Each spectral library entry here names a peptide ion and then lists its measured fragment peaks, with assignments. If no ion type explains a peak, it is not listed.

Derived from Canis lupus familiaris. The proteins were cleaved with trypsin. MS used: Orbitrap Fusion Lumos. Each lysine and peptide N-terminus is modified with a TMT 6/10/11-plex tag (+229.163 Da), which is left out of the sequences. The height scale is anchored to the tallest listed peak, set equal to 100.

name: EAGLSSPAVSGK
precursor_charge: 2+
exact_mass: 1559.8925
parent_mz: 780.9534
m_z: [230.169,331.218,359.212,376.276,402.254,430.249,433.297,487.269,520.329,572.363,600.355,619.396,687.388,756.408,771.947,774.421,787.487,874.518,942.504,961.550,1041.577,1128.617,1131.655,1202.697]
i: [100,14,39,15,10,20,16,27,34,12,30,16,22,10,11,17,61,23,24,39,19,11,21,22]
annotation: ["whole tag","a1","b1","y1","a2","b2","y2","b3","y3","a4","b4","y4","b5","b6-H2O","precursor-H2O(2+)","b6","y6","y7","b8","y8","b9","b10","y10","y11"]
Assignment confidence: 0.99

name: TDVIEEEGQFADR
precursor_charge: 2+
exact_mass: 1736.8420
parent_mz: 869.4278
m_z: [120.081,175.119,230.170,303.223,446.245,545.312,693.330,787.440,916.485,1102.556]
i: [20,90,83,21,100,54,32,27,26,25]
annotation: ["imm F","y1","whole tag","a1","b2","b3","y6","b5","b6","b8"]
Assignment confidence: 0.99

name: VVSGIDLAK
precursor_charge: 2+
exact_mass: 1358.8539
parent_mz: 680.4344
m_z: [230.170,301.244,329.238,376.276,400.312,428.307,447.313,515.339,560.397,572.361,657.447,671.430,675.424,685.444,788.508,800.471,845.529,913.555,932.562,984.591,1031.630]
i: [100,32,48,38,5,28,22,13,41,17,6,6,22,13,7,47,16,16,31,14,36]
annotation: ["whole tag","a1","b1","y1","a2","b2","y2","b3","y3","b4","a5","precursor-H2O(2+)","y4","b5","y5","b6","y6","b7","y7","b8","y8"]
Assignment confidence: 0.99

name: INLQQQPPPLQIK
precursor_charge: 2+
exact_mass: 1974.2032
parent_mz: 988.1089
m_z: [230.170,315.259,343.255,376.276,457.297,489.359,542.387,570.385,698.443,826.499,924.607,926.569,954.556,1021.662]
i: [100,28,36,42,33,19,24,30,31,64,70,31,54,73]
annotation: ["whole tag","a1","b1","y1","b2","y2","a3","b3","b4","b5","y6","a6","b6","y7"]
Assignment confidence: 0.99

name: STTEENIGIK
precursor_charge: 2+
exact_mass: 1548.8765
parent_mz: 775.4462
m_z: [230.170,317.202,376.275,390.256,418.249,489.359,501.289,546.381,620.345,648.339,659.467,777.383,891.426,902.553,1004.507,1061.537,1174.609,1233.684]
i: [100,21,81,12,19,10,10,53,12,31,11,35,57,12,25,32,14,16]
annotation: ["whole tag","b1","y1","a2","b2","y2","b3-H2O","y3","a4","b4","y4","b5","b6","y6","b7","b8","b9","y9"]
Assignment confidence: 0.99

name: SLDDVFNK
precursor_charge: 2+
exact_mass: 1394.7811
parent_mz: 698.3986
m_z: [230.171,289.208,317.203,376.276,402.293,430.287,473.293,490.320,545.314,637.388,660.341,731.415,736.456,759.410,851.483,878.480,906.480,966.511,1020.521,1079.593]
i: [100,10,26,33,8,12,5,19,35,31,98,4,27,29,21,6,18,11,11,10]
annotation: ["whole tag","a1","b1","y1","a2","b2","y2-NH3","y2","b3","y3","b4","a5","y4","b5","y5","a6","b6","y6","b7","y7"]
Assignment confidence: 0.99